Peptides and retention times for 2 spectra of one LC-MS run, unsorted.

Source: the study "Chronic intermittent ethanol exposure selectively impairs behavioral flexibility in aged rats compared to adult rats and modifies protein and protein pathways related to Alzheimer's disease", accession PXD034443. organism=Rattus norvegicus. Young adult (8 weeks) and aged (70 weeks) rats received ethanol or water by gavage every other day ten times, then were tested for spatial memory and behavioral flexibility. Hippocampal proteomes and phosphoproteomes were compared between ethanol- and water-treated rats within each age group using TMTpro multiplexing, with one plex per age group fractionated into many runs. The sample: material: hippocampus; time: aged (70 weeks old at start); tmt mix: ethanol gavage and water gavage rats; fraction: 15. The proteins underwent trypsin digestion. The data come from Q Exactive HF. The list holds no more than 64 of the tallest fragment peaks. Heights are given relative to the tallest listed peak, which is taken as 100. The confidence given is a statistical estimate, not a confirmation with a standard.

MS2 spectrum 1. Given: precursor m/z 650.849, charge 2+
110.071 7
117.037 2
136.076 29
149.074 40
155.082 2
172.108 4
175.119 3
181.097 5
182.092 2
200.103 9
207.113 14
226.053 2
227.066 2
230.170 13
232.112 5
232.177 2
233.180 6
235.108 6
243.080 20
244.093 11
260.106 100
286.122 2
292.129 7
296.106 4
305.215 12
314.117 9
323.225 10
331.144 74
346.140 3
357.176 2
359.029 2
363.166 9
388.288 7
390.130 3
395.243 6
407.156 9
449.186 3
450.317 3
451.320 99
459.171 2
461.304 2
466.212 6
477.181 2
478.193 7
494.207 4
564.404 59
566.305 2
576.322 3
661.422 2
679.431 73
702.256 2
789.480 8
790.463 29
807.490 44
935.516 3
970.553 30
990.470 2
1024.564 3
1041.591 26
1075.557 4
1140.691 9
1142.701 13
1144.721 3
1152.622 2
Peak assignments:
451.32	y1
564.40	y2
679.43	y3
807.49	y4
970.55	y5
1041.59	y6
260.11	b2
331.14	b3
494.21	b4
661.42	y3-H2O
789.48	y4-H2O
790.46	y4-NH3
395.24	y4-H2O++
1024.56	y6-NH3
1152.62	y7-NH3
576.32	y7-H2O++
243.08	b2-NH3
314.12	b3-NH3
477.18	b4-NH3
232.11	a2
466.21	a4
172.11	internal QA-CO
200.10	internal QA
207.11	internal AY-CO
235.11	internal AY
244.09	internal QD
292.13	internal YQ
357.18	internal QDI
363.17	internal QAY
407.16	internal YQD
478.19	internal AYQD
136.08	imm. Y
305.22	tag ion
Putative peptide: MQAYQDIK[+304.2071], firm, 99%
Recorded at 38.4 min

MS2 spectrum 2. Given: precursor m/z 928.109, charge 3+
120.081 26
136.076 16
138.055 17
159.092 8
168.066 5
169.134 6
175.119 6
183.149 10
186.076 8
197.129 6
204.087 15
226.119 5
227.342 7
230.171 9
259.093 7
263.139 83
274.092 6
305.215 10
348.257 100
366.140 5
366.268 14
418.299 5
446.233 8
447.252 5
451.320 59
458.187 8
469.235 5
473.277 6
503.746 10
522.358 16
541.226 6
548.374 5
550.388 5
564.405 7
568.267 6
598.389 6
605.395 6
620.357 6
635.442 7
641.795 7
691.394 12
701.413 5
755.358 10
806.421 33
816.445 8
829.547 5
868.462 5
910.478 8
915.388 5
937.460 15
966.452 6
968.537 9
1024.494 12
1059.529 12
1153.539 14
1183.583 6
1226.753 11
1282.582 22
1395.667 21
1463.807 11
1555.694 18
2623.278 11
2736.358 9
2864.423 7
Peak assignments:
263.14	y2
473.28	y4
620.36	b3
691.39	b4
806.42	b5
937.46	b6
1024.49	b7
1153.54	b8
1282.58	b9
1395.67	b10
1555.69	b11
458.19	internal PSSAD
120.08	imm. F
305.22	tag ion
Putative peptide: [+304.2071]-DSLADMSEELC[+57.0215]PSSADTPVPLPF, firm, 99%
Recorded at 106.6 min